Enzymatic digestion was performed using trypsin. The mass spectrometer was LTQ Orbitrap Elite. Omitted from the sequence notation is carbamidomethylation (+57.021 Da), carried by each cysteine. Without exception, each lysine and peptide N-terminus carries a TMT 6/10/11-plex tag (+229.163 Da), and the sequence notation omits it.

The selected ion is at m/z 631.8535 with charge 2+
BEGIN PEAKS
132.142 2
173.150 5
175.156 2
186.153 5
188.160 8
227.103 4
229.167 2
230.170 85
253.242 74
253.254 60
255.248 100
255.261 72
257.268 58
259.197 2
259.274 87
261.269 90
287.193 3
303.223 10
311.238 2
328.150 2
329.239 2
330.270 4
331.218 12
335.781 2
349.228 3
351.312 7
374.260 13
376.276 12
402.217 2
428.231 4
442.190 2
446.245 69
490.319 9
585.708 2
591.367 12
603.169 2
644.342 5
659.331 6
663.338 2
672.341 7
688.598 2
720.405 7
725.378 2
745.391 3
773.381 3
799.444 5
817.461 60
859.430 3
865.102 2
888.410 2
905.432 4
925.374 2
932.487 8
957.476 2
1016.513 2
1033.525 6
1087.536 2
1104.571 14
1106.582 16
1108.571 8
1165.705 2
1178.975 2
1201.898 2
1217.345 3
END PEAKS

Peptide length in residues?
Residue count: 7.

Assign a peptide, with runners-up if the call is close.
TDPETNK (prob. 0.99)

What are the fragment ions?
whole tag = 230.17 | a1 = 303.22 | internal-PET = 328.15 | b1 = 331.22 | y1 = 376.28 | b2-H2O = 428.23 | b2 = 446.25 | y2 = 490.32 | y3 = 591.37 | a4 = 644.34 | b4 = 672.34 | y4 = 720.41 | a5 = 745.39 | b5 = 773.38 | y5-H2O = 799.44 | y5 = 817.46 | y6 = 932.49

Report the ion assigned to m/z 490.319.
That's y2 at m/z 490.319, in other words the last 2 residues (NK), charge 1+.